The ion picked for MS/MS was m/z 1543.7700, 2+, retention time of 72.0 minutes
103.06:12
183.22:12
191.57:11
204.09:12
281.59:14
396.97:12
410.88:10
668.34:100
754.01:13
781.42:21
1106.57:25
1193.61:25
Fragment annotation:
668.34 y6+
781.42 y7+
1106.57 y10+
1193.61 y11+
Possible peptides: {"VVAELQAGTC(cam)FINNYNVSPVELPFGGYK": 0.60}

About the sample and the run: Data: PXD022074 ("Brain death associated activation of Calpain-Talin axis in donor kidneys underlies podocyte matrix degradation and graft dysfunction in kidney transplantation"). Sample: Homo sapiens. Recorded for this sample: run type: fraction series; material: kidney cortex biopsy, pooled; fraction: gel slice 13. Digested with trypsin. The experiment used Q Exactive HF as its mass spectrometer.